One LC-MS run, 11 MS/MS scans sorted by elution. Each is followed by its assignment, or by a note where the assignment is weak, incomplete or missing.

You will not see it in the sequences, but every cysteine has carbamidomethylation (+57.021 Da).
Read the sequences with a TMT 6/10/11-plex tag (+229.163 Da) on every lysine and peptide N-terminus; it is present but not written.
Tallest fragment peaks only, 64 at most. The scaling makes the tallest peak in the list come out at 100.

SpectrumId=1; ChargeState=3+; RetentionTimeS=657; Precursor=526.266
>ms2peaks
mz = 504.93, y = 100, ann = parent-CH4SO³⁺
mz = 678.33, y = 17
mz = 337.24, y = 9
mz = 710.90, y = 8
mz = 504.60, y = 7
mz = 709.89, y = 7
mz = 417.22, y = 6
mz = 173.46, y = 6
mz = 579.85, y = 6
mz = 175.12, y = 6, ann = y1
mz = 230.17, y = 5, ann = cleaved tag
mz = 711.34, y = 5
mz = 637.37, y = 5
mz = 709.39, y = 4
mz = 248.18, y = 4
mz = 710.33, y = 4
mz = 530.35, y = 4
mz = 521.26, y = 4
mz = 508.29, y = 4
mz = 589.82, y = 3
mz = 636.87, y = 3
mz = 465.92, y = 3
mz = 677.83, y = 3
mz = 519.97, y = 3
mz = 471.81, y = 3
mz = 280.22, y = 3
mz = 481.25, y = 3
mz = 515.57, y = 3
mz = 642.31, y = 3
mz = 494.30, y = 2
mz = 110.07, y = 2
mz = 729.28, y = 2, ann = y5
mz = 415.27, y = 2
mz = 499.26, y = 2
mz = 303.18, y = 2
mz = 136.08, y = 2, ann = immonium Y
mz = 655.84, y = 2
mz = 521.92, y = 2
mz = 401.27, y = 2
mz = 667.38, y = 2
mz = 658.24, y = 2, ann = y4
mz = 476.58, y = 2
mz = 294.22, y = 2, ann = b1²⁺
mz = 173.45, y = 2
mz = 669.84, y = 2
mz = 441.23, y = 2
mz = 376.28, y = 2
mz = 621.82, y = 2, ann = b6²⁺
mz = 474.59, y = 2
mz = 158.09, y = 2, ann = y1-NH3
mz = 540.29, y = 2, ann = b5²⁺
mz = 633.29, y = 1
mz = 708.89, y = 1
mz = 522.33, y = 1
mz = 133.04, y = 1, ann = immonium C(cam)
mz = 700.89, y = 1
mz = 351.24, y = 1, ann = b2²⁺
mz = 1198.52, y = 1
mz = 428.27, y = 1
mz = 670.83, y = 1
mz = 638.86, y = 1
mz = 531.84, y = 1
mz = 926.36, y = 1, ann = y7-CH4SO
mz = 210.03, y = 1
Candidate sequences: {"KNM(ox)ACYCR": 0.90}
Modified residues: oxidation on M3; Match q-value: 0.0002; Protein's organism: Homo sapiens

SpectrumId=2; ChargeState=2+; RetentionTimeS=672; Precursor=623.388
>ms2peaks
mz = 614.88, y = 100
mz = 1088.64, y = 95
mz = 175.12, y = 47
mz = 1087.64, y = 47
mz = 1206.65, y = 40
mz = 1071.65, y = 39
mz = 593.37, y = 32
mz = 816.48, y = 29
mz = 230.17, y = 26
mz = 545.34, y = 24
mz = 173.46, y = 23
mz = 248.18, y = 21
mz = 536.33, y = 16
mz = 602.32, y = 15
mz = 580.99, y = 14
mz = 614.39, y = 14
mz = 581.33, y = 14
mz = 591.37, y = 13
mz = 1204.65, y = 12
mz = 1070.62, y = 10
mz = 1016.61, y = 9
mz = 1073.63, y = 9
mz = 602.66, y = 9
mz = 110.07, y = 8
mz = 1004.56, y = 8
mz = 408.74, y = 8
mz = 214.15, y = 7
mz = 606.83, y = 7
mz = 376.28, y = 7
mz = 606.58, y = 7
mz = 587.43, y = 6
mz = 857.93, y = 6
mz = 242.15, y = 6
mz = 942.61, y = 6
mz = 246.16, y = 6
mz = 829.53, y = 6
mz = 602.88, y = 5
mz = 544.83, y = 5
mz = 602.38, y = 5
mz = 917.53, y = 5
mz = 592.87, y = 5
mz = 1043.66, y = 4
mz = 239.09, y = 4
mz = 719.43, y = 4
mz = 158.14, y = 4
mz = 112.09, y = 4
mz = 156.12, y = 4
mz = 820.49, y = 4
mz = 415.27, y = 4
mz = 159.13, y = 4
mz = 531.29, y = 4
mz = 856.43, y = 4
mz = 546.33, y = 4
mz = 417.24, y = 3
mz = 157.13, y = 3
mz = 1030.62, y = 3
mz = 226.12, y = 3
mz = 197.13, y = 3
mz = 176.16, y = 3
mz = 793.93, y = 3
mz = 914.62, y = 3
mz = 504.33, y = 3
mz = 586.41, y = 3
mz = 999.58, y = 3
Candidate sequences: no peptide assigned

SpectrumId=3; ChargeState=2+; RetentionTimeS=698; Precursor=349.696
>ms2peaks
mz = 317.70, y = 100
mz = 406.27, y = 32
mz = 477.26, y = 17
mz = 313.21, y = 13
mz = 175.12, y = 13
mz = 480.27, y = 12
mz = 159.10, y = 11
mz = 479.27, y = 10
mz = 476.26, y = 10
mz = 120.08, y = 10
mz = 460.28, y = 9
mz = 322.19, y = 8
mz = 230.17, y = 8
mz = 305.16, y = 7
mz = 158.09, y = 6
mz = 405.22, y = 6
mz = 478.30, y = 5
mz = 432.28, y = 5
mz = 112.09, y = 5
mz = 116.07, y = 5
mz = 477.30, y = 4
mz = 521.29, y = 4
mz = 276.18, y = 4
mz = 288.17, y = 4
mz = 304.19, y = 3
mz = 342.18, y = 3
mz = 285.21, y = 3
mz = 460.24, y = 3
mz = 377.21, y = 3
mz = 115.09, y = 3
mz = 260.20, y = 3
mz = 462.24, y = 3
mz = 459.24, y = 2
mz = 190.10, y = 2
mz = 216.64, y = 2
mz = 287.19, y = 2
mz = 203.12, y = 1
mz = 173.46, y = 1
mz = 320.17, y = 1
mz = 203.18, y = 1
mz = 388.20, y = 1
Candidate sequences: no peptide assigned

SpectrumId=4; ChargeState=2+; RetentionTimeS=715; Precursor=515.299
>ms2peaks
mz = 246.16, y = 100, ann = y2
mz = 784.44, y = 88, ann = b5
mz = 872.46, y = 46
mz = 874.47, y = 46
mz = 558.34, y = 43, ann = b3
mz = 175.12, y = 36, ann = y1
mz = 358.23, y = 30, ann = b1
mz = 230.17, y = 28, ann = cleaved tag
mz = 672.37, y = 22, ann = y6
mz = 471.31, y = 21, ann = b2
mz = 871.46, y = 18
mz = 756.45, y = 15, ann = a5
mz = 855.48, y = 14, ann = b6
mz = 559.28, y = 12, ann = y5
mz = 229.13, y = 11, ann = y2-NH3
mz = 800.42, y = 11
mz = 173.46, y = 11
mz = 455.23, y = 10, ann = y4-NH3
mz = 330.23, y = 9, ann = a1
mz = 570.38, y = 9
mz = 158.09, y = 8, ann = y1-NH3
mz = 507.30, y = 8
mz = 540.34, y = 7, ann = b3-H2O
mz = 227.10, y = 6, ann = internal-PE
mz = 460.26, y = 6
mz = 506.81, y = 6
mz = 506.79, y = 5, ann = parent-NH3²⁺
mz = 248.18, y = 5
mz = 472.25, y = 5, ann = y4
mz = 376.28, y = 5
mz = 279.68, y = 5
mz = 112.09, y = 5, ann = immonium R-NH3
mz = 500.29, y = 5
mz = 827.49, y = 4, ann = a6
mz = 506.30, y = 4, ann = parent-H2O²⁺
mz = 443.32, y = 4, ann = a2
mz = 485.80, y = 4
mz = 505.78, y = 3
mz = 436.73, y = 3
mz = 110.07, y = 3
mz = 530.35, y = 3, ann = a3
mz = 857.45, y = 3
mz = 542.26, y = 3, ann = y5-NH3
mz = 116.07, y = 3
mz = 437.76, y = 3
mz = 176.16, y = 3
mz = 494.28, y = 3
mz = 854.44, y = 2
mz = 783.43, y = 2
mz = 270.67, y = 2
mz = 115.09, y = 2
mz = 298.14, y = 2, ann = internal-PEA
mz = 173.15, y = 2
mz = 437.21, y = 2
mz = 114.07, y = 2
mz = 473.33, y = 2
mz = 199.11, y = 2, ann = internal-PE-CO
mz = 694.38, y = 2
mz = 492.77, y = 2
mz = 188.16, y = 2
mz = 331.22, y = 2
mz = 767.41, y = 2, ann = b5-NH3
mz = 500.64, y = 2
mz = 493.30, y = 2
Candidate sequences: {"QISPEAR": 0.95}
Modified residues: only the fixed ones; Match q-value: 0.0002

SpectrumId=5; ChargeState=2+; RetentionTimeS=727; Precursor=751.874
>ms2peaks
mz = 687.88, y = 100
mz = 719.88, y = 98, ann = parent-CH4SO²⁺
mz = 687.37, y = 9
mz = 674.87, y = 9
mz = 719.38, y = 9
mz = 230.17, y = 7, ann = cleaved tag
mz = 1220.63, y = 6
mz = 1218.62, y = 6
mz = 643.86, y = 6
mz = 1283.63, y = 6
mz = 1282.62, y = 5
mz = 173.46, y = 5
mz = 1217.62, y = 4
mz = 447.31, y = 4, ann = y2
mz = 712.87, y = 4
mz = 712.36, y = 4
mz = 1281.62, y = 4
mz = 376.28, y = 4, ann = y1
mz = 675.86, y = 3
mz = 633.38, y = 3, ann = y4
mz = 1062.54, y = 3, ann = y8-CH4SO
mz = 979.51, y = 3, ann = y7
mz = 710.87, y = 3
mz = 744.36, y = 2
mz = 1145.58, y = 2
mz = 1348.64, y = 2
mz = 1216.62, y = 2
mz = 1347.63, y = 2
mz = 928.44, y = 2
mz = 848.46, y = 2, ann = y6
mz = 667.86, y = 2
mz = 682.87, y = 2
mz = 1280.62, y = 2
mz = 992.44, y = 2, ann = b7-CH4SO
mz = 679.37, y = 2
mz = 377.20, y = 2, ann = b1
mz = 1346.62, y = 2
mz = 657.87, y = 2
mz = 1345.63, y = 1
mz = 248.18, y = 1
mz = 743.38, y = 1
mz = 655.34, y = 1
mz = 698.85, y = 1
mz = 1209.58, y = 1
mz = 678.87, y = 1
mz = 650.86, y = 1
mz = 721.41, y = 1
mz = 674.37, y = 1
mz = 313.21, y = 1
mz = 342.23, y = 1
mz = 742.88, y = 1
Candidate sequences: {"M(ox)M(ox)MQSGEAK": 0.85, "M(ox)MM(ox)QSGEAK": 0.05}
The peaks do not settle the modification site.
Modified residues: oxidation on M1 and oxidation on M2; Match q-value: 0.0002; Protein's organism: Homo sapiens

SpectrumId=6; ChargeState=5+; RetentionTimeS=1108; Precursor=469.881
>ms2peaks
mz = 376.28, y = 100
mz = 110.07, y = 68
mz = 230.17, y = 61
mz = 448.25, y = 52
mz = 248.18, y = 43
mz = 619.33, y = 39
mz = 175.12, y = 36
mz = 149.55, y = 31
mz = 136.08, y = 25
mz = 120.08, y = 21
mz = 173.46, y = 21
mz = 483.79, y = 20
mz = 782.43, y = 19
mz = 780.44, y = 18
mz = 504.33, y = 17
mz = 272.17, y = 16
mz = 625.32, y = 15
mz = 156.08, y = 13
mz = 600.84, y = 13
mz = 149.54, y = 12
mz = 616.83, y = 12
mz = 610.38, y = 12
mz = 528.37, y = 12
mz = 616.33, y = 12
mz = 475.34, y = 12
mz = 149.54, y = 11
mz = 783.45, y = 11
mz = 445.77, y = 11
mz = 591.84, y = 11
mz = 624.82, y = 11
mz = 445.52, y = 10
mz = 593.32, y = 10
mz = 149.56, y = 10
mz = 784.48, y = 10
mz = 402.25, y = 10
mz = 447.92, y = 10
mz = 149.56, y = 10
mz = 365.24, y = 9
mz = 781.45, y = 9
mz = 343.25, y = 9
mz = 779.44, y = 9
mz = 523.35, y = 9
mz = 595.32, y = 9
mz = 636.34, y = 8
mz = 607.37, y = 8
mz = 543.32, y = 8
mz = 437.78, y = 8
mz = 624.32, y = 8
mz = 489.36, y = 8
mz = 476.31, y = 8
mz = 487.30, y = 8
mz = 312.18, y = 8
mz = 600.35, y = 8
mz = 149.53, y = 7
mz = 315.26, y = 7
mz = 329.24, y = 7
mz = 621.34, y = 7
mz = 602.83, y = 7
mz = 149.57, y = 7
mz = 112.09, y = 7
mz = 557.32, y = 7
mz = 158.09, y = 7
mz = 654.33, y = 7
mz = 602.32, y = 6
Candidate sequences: not identified

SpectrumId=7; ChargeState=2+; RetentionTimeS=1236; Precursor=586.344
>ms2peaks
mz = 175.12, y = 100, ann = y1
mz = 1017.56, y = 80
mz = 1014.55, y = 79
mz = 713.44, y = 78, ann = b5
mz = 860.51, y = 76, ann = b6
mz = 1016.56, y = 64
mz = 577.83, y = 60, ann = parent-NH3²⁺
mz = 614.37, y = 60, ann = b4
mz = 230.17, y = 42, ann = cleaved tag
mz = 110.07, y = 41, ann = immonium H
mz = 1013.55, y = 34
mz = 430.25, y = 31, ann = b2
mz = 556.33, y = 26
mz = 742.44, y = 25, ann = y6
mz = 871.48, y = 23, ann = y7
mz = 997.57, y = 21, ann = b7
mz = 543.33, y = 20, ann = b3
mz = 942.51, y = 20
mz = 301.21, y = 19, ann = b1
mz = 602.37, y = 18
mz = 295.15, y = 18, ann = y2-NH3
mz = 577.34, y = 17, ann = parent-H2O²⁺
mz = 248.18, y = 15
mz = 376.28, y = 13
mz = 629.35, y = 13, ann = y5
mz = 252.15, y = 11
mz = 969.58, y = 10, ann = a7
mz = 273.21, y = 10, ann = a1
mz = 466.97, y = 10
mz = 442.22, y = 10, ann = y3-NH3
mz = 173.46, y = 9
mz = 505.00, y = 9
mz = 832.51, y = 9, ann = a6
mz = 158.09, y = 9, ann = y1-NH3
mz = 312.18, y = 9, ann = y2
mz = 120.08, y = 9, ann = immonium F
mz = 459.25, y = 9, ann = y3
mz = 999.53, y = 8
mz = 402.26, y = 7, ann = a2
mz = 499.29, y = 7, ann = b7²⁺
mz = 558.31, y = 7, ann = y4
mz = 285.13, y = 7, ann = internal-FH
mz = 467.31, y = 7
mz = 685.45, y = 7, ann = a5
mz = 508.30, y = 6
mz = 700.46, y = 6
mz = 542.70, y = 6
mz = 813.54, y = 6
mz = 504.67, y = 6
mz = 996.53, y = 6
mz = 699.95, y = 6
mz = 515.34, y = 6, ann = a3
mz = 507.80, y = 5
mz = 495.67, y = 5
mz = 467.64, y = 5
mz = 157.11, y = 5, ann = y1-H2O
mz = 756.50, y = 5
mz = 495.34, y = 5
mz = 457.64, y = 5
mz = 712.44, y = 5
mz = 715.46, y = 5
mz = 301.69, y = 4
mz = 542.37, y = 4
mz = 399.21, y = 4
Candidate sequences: {"AELAVFHR": 0.99}
Modified residues: only the fixed ones; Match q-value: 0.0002; Protein's organism: Homo sapiens

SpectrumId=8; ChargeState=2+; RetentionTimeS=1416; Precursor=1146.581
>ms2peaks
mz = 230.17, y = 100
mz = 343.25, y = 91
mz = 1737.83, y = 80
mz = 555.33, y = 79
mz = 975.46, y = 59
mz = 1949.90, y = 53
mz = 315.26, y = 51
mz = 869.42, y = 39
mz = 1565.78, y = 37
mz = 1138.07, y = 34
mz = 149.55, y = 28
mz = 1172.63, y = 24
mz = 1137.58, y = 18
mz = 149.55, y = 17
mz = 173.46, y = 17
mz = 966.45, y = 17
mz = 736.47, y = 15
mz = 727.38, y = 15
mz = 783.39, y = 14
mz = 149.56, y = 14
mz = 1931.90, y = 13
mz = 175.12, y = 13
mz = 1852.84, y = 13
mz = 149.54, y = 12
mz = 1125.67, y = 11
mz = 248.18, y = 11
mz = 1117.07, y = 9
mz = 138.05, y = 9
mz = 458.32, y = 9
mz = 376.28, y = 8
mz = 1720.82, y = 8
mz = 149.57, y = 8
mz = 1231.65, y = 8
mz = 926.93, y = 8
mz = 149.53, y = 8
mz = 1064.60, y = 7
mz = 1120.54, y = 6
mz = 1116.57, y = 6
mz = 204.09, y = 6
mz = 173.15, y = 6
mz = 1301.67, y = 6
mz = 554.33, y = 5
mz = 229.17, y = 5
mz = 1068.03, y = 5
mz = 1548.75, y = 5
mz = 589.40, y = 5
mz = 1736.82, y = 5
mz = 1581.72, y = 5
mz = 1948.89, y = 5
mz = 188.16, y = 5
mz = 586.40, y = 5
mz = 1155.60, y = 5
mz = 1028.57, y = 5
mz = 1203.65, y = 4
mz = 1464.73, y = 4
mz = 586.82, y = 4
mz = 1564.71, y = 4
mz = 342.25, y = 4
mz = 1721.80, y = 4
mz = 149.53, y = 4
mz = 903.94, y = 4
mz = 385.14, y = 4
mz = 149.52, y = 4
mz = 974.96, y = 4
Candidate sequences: unidentified

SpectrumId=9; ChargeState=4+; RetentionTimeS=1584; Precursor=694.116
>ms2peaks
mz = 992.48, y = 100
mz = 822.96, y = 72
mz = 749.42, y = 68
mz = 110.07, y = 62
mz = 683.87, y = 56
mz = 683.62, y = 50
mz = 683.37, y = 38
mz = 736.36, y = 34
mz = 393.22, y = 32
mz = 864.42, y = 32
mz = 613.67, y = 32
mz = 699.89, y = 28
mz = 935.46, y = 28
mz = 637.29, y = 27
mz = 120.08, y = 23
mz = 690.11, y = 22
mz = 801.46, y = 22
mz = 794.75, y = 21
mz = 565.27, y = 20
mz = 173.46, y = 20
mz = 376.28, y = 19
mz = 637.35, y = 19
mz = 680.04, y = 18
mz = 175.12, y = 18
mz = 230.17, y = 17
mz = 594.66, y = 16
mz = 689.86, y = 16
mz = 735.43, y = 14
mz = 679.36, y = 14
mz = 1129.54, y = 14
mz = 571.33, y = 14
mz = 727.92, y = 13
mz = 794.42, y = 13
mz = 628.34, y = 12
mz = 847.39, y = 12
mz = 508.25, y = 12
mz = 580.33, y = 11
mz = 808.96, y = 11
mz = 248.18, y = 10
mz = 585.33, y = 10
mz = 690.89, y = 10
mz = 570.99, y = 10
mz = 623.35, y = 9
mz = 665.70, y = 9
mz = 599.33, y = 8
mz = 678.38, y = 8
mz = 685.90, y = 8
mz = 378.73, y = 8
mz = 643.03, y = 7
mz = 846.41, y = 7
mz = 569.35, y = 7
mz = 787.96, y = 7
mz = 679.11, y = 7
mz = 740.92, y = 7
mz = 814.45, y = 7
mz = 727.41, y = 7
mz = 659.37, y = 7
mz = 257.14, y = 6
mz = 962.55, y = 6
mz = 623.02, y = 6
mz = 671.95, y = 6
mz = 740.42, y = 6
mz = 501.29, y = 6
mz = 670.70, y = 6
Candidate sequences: none found

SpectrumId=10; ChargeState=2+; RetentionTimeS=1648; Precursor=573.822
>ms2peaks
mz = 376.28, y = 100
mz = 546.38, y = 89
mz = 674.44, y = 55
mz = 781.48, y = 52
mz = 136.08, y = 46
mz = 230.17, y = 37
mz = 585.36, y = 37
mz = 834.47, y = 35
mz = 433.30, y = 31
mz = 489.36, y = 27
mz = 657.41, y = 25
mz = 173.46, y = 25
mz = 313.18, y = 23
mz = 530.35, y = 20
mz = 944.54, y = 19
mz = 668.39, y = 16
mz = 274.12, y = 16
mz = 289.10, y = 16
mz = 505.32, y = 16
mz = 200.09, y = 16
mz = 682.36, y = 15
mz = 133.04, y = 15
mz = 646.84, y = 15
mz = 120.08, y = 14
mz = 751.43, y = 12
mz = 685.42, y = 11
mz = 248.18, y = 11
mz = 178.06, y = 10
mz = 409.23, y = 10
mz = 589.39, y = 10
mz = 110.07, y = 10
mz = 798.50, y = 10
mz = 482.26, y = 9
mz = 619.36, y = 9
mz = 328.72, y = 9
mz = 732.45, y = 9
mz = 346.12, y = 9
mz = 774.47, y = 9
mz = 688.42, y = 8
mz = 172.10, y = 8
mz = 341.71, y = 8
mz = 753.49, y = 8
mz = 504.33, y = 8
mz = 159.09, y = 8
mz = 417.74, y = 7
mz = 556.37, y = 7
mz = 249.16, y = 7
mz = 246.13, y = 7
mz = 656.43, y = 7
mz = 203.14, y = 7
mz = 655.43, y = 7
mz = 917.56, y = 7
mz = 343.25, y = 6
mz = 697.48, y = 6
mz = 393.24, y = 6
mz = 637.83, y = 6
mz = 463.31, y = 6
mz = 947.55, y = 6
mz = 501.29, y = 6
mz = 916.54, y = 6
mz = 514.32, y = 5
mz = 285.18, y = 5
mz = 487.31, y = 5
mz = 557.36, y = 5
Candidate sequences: not identified

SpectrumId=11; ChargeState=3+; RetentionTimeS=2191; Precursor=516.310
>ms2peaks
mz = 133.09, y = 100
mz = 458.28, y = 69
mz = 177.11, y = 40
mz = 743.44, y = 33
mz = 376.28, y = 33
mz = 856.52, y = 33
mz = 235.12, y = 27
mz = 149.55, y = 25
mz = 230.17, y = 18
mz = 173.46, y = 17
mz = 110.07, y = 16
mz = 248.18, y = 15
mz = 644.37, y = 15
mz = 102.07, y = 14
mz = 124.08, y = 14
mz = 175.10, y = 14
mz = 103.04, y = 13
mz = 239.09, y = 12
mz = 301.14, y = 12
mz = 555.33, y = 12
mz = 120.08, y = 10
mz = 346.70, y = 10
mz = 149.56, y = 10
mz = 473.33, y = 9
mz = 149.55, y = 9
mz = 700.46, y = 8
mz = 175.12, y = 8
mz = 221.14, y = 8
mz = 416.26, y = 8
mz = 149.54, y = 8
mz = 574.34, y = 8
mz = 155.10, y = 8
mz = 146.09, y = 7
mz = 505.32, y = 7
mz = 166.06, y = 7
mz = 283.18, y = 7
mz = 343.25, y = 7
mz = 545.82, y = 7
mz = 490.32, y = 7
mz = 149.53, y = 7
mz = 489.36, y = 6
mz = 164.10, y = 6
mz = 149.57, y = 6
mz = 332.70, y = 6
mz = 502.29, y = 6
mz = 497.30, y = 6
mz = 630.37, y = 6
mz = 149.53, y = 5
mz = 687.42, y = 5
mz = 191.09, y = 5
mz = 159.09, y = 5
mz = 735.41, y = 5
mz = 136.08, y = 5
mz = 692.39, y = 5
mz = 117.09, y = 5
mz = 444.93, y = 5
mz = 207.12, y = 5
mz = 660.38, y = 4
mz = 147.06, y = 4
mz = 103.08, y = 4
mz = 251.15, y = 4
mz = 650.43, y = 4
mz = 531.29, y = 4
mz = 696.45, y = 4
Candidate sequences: none found

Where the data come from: This one is from Homo sapiens. Experimental condition: material: sperm from semen; clinical group: normal. Digestion of the proteins employed trypsin. Fragmentation was carried out by HCD, with Orbitrap Fusion as the instrument.